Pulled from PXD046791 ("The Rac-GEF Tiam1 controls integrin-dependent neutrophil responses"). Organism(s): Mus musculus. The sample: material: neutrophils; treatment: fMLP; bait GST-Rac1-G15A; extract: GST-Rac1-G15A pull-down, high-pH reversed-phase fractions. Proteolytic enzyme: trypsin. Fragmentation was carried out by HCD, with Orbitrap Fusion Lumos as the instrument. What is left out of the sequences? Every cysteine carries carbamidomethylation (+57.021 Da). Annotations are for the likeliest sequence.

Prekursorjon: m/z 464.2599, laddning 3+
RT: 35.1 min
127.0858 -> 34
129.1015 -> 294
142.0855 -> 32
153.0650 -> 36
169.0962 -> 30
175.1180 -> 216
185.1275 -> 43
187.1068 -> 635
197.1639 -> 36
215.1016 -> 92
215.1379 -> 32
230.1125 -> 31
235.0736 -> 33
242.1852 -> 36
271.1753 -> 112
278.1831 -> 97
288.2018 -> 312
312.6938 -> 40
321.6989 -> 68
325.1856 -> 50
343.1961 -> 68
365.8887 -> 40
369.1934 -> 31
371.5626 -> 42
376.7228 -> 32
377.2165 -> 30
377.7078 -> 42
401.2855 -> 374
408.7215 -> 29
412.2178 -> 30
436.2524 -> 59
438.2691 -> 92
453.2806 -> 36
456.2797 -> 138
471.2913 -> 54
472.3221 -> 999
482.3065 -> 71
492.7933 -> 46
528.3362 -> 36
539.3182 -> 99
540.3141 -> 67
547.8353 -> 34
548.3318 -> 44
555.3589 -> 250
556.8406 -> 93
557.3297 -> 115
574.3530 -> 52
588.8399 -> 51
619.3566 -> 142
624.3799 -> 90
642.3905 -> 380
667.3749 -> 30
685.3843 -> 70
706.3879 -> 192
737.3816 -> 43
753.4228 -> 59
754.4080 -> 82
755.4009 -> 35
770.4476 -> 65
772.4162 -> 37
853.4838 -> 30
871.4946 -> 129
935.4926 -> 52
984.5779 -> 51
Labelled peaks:
175.1180	y1+ +R
288.2018	y2+ +I
401.2855	y3+ +I
472.3221	y4+ +A
619.3566	y5+ +M[Oxidation]
706.3879	y6+ +S
935.4926	y8+ +TQ
588.8399	y10++ +KL
215.1016	b2+ +DV
343.1961	b3+ +K
456.2797	b4+ +L
557.3297	b5+ +T
685.3843	b6+ +Q
772.4162	b7+ +S
271.1753	y2-NH3+
555.3589	y5-CH4SO+
642.3905	y6-CH4SO+
770.4476	y7-CH4SO+
408.7215	y7-H2O++
871.4946	y8-CH4SO+
984.5779	y9-CH4SO+
556.8406	y10-CH4SO++
325.1856	b3-H2O+
438.2691	b4-H2O+
539.3182	b5-H2O+
667.3749	b6-H2O+
754.4080	b7-H2O+
377.7078	b7-H2O++
187.1068	a2+
185.1275	AI internal
215.1379	LT internal
230.1125	TQ internal
235.0736	SM[Oxidation] internal
242.1852	KL internal
471.2913	KLTQ internal
Sequence: DVKLTQSM[Oxidation]AIIR - confident, 99%
Elemental formula: C59H107N17O19S
Monoisotopic mass: 1389.7650 Da
Share of listed intensity explained: 77%
Bonds covered: 10 of 11
Source protein: Glutathione S-transferase class-mu 26 kDa isozyme (P08515)
Protein positions: 62-73
Species: Schistosoma japonicum
Peptide ends: one end was not made by the enzyme